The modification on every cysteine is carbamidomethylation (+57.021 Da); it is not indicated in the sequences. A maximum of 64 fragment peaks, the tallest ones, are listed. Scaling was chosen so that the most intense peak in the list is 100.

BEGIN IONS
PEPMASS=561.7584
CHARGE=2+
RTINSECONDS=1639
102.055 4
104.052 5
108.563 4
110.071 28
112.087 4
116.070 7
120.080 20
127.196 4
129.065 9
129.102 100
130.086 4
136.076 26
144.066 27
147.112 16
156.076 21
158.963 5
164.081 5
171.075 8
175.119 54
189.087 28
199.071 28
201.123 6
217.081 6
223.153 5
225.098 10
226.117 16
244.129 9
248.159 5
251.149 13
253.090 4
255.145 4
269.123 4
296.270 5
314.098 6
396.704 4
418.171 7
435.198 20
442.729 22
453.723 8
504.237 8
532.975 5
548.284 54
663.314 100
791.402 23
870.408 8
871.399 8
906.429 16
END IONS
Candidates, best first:
1. DTDKDIMER, probability 99%
Modified residues: none; Molecular formula: C44H75N13O19S; Calculated mass: 1121.5023 Da; Precursor mass error: -0.0 ppm; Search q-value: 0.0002; Observed mass: 1121.502 Da; Order taken from the database: M7-E8
Matched peaks:
- 175.119: y(1)
- 435.198: y(3)
- 548.284: y(4)
- 663.314: y(5)
- 791.402: y(6)
- 906.429: y(7)
- 453.723: y(7)(2+)
- 504.237: y(8)(2+)
- 217.081: b(2)
- 418.171: y(3)-NH3
- 199.071: b(2)-H2O
- 314.098: b(3)-H2O
- 189.087: a(2)
- 244.129: int DK
- 102.055: E immonium
- 104.052: M immonium
- 112.087: R-NH3 immonium

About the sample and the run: Recorded for this sample: material: cell pellet. The peptides come from proteins digested with trypsin. Analysis was carried out on Q Exactive.